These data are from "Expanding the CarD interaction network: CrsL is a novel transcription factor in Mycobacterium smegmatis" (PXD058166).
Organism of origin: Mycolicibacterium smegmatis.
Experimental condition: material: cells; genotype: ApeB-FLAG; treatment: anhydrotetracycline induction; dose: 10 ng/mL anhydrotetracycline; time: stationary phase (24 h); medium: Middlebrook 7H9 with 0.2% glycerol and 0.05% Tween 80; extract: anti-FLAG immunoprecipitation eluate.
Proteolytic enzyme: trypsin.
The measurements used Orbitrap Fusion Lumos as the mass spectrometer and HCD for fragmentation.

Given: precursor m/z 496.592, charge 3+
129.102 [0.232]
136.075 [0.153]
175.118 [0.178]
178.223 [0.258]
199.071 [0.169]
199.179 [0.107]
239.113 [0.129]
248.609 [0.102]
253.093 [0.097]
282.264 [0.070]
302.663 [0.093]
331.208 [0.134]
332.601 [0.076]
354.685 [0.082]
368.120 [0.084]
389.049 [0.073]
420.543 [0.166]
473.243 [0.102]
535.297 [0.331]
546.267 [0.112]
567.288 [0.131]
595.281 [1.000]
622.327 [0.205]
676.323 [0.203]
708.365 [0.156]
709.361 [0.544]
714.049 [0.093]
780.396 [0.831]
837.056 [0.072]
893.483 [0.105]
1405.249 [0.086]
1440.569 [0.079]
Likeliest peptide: HTEQVIASSGFGVR (0.99)
Cleavages seen: 9 of 13 | Neutral mass: 1486.754 Da
Annotated peaks:
y1	175.118
y3	331.208
y5	535.297
y6	622.327
y7	709.361
y8	780.396
y9	893.483
b2	239.113
b4²⁺	248.609
b5	595.281
b6	708.365
b6²⁺	354.685
y6-H2O²⁺	302.663
a5	567.288